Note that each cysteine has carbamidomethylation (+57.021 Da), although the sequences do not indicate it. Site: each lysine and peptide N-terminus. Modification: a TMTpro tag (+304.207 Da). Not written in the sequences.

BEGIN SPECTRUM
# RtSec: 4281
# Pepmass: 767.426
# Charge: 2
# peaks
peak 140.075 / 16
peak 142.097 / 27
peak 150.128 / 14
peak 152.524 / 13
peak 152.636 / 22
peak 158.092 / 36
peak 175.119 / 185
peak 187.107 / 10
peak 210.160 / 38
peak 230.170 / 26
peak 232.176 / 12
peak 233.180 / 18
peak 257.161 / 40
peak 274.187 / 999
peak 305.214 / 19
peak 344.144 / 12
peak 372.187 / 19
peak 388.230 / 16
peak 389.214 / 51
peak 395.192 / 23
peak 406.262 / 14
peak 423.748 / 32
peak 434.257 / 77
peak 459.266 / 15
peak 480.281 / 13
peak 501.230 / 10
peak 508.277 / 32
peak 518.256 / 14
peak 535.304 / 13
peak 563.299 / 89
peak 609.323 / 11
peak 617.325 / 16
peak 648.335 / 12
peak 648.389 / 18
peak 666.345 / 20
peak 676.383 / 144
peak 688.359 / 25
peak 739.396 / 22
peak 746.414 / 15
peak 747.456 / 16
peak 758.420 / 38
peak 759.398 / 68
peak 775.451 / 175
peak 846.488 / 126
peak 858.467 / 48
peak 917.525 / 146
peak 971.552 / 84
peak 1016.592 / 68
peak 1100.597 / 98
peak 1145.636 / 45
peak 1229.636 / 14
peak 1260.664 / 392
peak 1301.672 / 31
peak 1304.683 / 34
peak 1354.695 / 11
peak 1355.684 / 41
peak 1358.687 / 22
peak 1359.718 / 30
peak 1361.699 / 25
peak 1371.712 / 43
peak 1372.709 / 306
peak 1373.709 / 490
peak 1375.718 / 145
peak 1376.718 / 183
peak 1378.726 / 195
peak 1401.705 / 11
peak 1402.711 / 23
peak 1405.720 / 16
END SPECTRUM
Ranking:
1. EELVAAVEDVR [confident, 99%]
PTMs: only the fixed ones; Intensity explained: 60%; Cleavages seen: 10 of 10; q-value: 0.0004; Source protein: Catenin alpha-2 (Ctnna2, Q61301); Position in protein: 87-97; Taxon: Mus musculus; Measured neutral mass: 1532.837 Da
Assigned peaks:
ion	m/z
y1	175.119
y2	274.187
y3	389.214
y4	518.256
y5	617.325
y6	688.359
y7	759.398
y8	858.467
y9	971.552
y10	1100.597
b1	434.257
b2	563.299
b3	676.383
b4	775.451
b5	846.488
b6	917.525
b7	1016.592
b8	1145.636
b9	1260.664
y1-NH3	158.092
y2-NH3	257.161
y3-NH3	372.187
y4-NH3	501.230
a1	406.262
a2	535.304
a3	648.389
a4	747.456
precursor-H2O^2	758.420
int. VED	344.144
tag ion	305.214

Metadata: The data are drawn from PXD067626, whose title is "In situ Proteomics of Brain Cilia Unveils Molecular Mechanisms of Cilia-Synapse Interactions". The sample derives from Mus musculus. Sample details: extract: streptavidin-enriched biotinylated proteins; fraction: fraction 2. Cleavage enzyme: trypsin. How were the ions fragmented? By HCD.